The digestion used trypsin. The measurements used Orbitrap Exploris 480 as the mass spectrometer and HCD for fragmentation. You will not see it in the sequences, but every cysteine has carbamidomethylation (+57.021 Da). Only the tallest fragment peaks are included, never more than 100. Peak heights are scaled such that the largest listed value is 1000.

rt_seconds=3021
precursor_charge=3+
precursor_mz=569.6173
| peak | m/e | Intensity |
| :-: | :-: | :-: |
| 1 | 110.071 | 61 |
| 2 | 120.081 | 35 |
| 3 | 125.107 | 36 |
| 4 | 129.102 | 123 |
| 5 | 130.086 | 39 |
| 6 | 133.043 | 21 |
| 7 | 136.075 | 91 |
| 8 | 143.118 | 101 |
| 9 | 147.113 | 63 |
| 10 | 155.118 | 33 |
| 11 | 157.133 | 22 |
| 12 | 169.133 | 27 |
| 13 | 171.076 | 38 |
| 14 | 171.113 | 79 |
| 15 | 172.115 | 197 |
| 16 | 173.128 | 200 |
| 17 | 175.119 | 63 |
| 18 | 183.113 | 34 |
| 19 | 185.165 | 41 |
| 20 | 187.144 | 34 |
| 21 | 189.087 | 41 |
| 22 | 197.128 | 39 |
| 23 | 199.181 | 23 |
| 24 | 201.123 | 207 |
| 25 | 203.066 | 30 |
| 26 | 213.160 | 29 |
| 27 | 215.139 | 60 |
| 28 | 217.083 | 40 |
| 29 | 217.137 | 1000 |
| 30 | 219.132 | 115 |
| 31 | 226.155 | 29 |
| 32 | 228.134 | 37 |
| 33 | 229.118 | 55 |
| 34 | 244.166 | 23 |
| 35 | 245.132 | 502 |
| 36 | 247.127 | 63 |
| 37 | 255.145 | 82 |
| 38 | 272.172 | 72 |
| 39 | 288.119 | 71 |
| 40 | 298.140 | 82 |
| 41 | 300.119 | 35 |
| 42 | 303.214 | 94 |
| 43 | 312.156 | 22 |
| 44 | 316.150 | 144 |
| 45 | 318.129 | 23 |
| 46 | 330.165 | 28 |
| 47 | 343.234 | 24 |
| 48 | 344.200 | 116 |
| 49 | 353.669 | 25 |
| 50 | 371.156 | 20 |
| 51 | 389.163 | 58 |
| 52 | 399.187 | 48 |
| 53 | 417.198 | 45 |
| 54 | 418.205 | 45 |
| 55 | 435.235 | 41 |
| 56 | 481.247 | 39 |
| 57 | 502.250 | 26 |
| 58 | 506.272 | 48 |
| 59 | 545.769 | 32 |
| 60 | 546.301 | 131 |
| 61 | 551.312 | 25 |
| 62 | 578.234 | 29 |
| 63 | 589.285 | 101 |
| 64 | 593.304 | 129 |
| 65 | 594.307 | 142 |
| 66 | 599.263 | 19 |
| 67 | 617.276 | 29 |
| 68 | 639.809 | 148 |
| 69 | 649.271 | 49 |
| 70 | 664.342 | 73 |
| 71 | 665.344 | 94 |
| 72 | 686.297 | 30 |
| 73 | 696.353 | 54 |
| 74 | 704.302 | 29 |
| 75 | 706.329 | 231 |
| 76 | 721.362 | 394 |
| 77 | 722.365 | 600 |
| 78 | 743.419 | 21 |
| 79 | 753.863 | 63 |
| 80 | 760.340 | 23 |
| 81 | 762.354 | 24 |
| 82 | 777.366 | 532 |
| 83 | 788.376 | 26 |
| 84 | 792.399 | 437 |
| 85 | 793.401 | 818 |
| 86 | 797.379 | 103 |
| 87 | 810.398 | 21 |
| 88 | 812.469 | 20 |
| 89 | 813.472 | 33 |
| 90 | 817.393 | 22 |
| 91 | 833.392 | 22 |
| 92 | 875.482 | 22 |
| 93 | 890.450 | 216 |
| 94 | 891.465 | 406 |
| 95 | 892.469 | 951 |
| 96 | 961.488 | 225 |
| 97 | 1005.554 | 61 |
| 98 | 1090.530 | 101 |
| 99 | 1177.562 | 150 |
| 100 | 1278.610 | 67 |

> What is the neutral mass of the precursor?
From (m/z − 1.00728) × 3 we get 1705.830 Da.

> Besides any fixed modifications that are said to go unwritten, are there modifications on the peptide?
Modifications to report: none.

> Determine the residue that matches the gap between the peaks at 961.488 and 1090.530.
The interval measures 129.042 and matches glutamate (E), residue mass 129.043.

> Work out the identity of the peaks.
y1 at 147.113, y2 at 303.214, y5 at 546.301, y6 at 706.329, y6^2+ at 353.669, y7 at 777.366, y8 at 890.450, y9 at 961.488, y9^2+ at 481.247, y10 at 1090.530, y10^2+ at 545.769, y11 at 1177.562, y11^2+ at 589.285, y12 at 1278.610, y12^2+ at 639.809, y13^2+ at 696.353, y14^2+ at 753.863, y15^2+ at 797.379, b2 at 201.123, b3 at 316.150, b8 at 817.393, y1-H2O at 129.102, y1-NH3 at 130.086, y7-NH3 at 760.340, y15-H2O^2+ at 788.376, b2-H2O at 183.113, b3-H2O at 298.140, a2 at 173.128, SEA internal at 288.119, TSE-H2O internal at 300.119, DLT-H2O internal at 312.156, TSE internal at 318.129, DLT internal at 330.165, SDLT internal at 417.198, immonium C(cam) at 133.043

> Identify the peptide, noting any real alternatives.
LSDLTSEAIACGADRK (secure, 99%)
Probable second peptide in the scan: MIVAGASAYPR [z=2] - y1 at 175.119, b2 at 245.132, y2 at 272.172, b3 at 344.200, y3 at 435.235, y4 at 506.272, y5 at 593.304, y6 at 664.342, y7 at 721.362, y8 at 792.399, y9 at 891.465